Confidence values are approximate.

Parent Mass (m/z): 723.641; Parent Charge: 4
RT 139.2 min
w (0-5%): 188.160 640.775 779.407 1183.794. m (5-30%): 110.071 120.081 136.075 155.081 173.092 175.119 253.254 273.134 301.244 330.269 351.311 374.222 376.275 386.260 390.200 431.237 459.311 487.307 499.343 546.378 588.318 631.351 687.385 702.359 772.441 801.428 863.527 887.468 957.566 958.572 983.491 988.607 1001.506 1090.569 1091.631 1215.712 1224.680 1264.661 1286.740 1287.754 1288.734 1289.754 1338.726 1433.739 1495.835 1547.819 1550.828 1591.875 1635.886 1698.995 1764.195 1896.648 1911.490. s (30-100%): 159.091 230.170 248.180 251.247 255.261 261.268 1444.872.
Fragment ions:
175.119: y_1
431.237: y_3
631.351: y_5
988.607: y_6
1591.875: y_11
772.441: b_5
887.468: b_6
1001.506: b_7
983.491: b_7-H2O
173.092: a_2
588.318: internal-K[TMT6plex]DD
687.385: internal-VK[TMT6plex]DD
702.359: internal-K[TMT6plex]DDN
120.081: F immonium
159.091: W immonium
230.170: whole tag
Leading candidate: EAVK[TMT6plex]DDNWLNNDFIK[TMT6plex]TVQQR
Match probability: 90%
PTMs: a TMT 6/10/11-plex tag on K4 and a TMT 6/10/11-plex tag on K15
Molecular formula: C122[13C]8H205N33[15N]2O39
Cleavages seen: 8 of 19
From protein: Malate dehydrogenase (MGAL_10B049307, Q3S892)
Measured neutral mass: 2890.535 Da
Order taken from the database: E1-D5, W8-L9, N10-I14, T16-V17

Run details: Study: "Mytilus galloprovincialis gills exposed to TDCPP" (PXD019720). The sample is from Mytilus galloprovincialis. Recorded for this sample: run type: fraction series; material: gills; mixed conditions: control, solvent control (acetone) and TDCPP 10 µg/L at 7 and 28 days; extract: high pH reversed-phase peptide fraction; fraction: fraction 8. The proteins were cleaved with trypsin. Data acquired on LTQ Orbitrap Elite.